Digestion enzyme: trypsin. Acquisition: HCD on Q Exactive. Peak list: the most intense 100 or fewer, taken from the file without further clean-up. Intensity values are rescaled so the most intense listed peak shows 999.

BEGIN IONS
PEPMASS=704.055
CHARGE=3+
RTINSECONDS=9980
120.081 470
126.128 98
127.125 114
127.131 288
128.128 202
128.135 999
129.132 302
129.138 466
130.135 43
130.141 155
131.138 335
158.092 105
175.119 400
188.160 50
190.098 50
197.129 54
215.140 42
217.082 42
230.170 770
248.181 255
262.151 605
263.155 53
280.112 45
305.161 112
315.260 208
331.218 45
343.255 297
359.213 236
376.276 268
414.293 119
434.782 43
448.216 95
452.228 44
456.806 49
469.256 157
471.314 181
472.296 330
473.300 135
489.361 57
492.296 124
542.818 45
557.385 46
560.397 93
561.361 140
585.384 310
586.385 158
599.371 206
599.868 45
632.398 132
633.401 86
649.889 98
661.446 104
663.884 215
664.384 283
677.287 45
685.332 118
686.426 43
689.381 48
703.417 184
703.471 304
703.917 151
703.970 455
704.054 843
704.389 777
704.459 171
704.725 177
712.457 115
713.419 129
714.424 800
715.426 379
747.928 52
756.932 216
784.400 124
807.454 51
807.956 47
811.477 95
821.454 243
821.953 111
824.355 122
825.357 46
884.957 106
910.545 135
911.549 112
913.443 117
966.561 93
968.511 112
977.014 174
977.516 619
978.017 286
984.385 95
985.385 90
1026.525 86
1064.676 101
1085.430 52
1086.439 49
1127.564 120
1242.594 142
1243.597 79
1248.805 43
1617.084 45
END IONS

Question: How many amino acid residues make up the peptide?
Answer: Length: 15 residues.

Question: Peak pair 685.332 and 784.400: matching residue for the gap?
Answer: Observed difference: 99.068. Matching residue: valine (V). Residue mass: 99.068.

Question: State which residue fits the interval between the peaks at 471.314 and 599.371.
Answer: A residue mass of 128.059, that of glutamine (Q), matches the observed gap of 128.057.

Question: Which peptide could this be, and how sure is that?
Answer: [TMT6plex]-LQQIRDTLEVSEFFR (very high)

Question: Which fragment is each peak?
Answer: 120.081 Imm-F | 126.128 reporter ion | 127.125 reporter ion | 127.131 reporter ion | 128.128 reporter ion | 128.135 reporter ion | 129.132 reporter ion | 129.138 reporter ion | 130.135 reporter ion | 130.141 reporter ion | 131.138 reporter ion | 158.092 y1-NH3 | 175.119 y1 | 230.170 whole tag | 305.161 y2-NH3 | 315.260 a1 | 343.255 b1 | 434.782 b5++ | 448.216 y7-H2O++ | 452.228 y3-NH3 | 469.256 y3 | 471.314 b2 | 492.296 b6++ | 542.818 b7++ | 599.371 b3 | 663.884 b9++ | 664.384 b9++ iso1 | 685.332 y5 | 704.054 prec+++ | 704.389 prec+++ iso1 | 704.725 prec+++ iso2 | 712.457 b4 | 713.419 b10++ | 747.928 b11-H2O++ | 756.932 b11++ | 784.400 y6 | 821.454 b12++ | 821.953 b12++ iso1 | 913.443 y7 | 966.561 b6-NH3 | 1026.525 y8 | 1242.594 y10 | 1243.597 y10 iso1
Further peaks fit a co-eluting peptide: [TMT6plex]-IAFAITAIK[TMT6plex] (2+), giving 376.276 y1 | 414.293 b2 | 489.361 y2 | 560.397 y3 | 561.361 b3 | 632.398 b4 | 661.446 y4